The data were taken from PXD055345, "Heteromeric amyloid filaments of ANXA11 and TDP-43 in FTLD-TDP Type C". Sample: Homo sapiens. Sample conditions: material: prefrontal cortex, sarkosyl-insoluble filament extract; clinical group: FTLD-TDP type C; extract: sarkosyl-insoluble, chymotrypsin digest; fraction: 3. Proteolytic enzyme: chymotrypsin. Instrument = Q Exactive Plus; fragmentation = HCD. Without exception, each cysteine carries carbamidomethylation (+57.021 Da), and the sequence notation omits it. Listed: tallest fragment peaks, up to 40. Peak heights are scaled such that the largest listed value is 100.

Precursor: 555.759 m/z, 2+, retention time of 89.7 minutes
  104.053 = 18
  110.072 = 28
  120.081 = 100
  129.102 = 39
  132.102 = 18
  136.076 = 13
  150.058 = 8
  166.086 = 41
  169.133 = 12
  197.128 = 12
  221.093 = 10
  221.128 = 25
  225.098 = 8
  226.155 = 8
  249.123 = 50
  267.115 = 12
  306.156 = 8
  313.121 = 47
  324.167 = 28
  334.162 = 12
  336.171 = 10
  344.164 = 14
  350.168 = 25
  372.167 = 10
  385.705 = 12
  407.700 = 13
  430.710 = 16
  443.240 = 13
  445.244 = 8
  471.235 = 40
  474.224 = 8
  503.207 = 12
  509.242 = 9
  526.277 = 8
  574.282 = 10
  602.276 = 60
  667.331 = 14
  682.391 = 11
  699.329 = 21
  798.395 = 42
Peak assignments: 166.09 y1 +F, 313.12 y2 +M[Oxidation], 509.24 y4 +PV, 324.17 b3 +VSH, 471.24 b4 +F, 602.28 b5 +M, 699.33 b6 +P, 350.17 b6 2+, 798.40 b7 +V, 249.12 y2-CH4SO, 445.24 y4-CH4SO, 306.16 b3-H2O, 443.24 a4, 574.28 a5, 169.13 int(PV-CO), 197.13 int(PV), 225.10 int(SH), 344.16 int(PVM[Oxidation]), 372.17 int(SHF), 503.21 int(SHFM), 104.05 M immonium, 110.07 H immonium, 120.08 F immonium
Leading candidate: VSHFMPVM[Oxidation]F
Estimated probability: 99%
Alternatives: -
Mods: oxidation on M8
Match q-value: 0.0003
Organism: Homo sapiens
Observed mass: 1109.503 Da